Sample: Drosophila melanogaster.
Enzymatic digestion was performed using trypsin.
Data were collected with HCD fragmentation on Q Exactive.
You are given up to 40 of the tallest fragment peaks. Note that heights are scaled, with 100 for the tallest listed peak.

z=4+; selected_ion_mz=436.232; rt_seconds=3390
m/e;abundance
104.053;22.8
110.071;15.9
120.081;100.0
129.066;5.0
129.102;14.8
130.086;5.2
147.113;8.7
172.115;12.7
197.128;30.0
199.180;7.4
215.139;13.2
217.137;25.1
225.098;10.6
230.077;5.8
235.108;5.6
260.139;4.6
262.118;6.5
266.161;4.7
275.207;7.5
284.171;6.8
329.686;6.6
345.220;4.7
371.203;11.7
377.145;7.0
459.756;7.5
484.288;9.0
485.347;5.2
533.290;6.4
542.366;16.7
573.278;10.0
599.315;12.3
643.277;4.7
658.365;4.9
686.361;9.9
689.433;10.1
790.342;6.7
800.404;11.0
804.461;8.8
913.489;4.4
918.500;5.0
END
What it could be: {"MLGDRPFLNVDISHK": 0.90}
PTMs: none; Share of listed intensity explained: 56%; Bond coverage: 6 of 14; Precursor neutral mass: 1740.899 Da; Order not fixed by the main ion series: M1-R5, P6-V10
Interpreted peaks: imm. M = 104.053 | imm. H = 110.071 | imm. F = 120.081 | y1-H2O = 129.102 | y1-NH3 = 130.086 | y1 = 147.113 | a2 = 217.137 | SH internal = 225.098 | y2-H2O = 266.161 | y2 = 284.171 | y3 = 371.203 | y4 = 484.288 | b5 = 573.278 | y5 = 599.315 | b12++ = 686.361